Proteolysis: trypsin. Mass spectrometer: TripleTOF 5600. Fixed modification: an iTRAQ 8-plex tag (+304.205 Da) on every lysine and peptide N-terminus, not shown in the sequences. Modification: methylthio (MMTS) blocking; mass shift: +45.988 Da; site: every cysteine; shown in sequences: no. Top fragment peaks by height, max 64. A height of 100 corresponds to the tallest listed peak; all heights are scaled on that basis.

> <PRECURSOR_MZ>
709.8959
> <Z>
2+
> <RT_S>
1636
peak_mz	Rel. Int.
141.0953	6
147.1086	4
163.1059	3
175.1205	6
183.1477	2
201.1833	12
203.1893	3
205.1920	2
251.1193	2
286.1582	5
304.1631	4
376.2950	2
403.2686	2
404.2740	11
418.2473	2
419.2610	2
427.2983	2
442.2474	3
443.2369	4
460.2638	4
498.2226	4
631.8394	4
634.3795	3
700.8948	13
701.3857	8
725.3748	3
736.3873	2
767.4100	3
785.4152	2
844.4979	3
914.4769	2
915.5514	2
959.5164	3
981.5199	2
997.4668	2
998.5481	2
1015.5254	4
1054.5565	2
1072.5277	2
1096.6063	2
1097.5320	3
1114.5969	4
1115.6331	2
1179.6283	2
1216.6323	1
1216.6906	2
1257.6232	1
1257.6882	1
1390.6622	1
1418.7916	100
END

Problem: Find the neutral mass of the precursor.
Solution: 1417.777 Da, obtained as 2 × (m/z − 1.00728).

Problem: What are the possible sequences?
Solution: VTEPLDRER
Confidence: very high, 99%
Runners-up: none close

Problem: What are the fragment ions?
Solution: 175.1205 = y(1); 304.1631 = y(2); 404.2740 = b(1); 442.2474 = y(3)-H2O; 443.2369 = y(3)-NH3; 460.2638 = y(3); 634.3795 = b(3); 700.8948 = prec-H2O(2+); 701.3857 = prec-NH3(2+); 767.4100 = y(6)-H2O; 785.4152 = y(6); 844.4979 = b(5); 914.4769 = y(7); 959.5164 = b(6); 1015.5254 = y(8); 1115.6331 = b(7); 1418.7916 = prec